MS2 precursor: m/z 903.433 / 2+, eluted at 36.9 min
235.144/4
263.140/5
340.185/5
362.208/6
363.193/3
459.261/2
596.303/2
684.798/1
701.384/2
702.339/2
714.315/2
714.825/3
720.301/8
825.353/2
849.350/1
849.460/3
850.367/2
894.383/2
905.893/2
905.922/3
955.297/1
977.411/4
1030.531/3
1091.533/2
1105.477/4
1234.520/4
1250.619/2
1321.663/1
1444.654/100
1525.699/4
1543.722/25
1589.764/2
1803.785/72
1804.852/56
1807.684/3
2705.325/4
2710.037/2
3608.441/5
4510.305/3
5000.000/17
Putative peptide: YVVPLEQQQDNESEK (confidence 70%) or YVVPIEQQQDNESEK (confidence 30%)
Measured neutral mass: 1804.851 Da
Explained peaks under the best match: 849.350 -> y7; 977.411 -> y8; 1105.477 -> y9; 1234.520 -> y10; 1444.654 -> y12; 1543.722 -> y13; 263.140 -> b2; 362.208 -> b3; 459.261 -> b4; 701.384 -> b6; 714.315 -> y12-NH3^2; 1525.699 -> y13-H2O; 235.144 -> a2; 340.185 -> internal-PLE; 596.303 -> internal-PLEQQ

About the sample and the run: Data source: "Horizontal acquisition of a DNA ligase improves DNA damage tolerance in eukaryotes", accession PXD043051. The sample comes from Adineta vaga. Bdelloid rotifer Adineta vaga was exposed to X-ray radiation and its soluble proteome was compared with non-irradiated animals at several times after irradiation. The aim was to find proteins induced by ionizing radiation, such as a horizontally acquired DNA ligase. Conditions of this sample: material: whole animal soluble protein extract. Digestion of the proteins employed trypsin. Acquisition was done on timsTOF Pro.